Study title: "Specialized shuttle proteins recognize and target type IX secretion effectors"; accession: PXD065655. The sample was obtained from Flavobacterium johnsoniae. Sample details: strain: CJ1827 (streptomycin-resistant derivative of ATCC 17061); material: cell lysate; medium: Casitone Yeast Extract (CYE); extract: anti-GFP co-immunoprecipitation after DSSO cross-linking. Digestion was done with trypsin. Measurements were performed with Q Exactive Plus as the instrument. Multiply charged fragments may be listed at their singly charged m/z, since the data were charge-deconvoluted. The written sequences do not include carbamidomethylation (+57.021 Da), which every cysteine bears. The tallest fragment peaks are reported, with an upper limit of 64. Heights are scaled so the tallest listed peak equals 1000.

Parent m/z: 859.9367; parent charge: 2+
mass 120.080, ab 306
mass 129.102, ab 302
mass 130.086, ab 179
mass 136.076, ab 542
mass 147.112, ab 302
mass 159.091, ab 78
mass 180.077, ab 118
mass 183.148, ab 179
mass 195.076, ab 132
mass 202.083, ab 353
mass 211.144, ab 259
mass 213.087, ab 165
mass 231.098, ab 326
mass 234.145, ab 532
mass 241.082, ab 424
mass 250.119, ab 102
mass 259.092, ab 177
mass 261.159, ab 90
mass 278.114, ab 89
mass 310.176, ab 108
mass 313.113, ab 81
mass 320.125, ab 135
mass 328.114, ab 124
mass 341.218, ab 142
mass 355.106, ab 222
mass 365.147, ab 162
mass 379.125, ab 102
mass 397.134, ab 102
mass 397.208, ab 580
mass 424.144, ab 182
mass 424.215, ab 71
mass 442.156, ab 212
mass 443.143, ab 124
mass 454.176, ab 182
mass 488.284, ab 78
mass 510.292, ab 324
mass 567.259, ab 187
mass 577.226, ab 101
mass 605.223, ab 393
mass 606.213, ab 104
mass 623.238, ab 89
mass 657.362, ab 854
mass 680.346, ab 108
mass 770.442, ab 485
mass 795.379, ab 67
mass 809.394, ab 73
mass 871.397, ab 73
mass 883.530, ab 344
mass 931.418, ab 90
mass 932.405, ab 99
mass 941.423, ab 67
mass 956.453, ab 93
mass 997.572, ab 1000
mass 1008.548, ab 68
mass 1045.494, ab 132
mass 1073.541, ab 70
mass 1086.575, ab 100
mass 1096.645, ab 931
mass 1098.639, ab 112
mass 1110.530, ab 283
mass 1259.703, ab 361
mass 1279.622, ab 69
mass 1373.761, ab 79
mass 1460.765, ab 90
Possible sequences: {"EESNYVNLIFLYSK": "99%"}
Modified residues: none | Monoisotopic mass: 1717.8563 Da | Bond coverage: 12 of 13 | Measured neutral mass: 1717.859 Da
Fragment assignments: 120.080 immonium F, 129.102 y1-H2O, 130.086 y1-NH3, 136.076 immonium Y, 147.112 y1, 202.083 int(SN), 231.098 a2, 234.145 y2, 241.082 b2-H2O, 250.119 int(NY-CO), 259.092 b2, 261.159 int(IF), 278.114 int(NY), 328.114 b3-H2O, 341.218 int(NLI), 365.147 int(SNY), 397.208 y3, 442.156 b4-H2O, 443.143 b4-NH3, 488.284 int(NLIF), 510.292 y4, 605.223 b5-H2O, 606.213 b5-NH3, 623.238 b5, 657.362 y5, 770.442 y6, 883.530 y7, 931.418 b8-H2O, 932.405 b8-NH3, 997.572 y8, 1045.494 b9-NH3, 1096.645 y9, 1259.703 y10, 1373.761 y11, 1460.765 y12